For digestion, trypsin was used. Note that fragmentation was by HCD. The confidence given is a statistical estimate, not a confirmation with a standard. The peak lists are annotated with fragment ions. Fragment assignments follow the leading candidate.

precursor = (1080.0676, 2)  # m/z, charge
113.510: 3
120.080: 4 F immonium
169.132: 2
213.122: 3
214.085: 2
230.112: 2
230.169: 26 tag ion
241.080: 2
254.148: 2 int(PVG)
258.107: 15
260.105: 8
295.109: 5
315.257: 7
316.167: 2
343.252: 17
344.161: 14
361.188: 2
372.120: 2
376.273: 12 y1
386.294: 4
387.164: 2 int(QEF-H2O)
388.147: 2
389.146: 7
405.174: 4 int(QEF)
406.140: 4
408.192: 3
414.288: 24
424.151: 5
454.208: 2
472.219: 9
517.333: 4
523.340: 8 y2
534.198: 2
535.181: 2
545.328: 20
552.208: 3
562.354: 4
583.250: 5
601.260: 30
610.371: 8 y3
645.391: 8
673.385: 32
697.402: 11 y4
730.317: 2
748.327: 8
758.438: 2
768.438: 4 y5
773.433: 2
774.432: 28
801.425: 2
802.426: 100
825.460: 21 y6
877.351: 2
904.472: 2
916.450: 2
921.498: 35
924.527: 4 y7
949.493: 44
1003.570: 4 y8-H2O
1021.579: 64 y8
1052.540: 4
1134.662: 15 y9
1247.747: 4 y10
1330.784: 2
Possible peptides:
#1 [TMT6plex]-M[Oxidation]QEFMILPVGASSFK[TMT6plex] (0.45)
#2 [TMT6plex]-MQEFM[Oxidation]ILPVGASSFK[TMT6plex] (0.45)
Precursor neutral mass: 2158.121 Da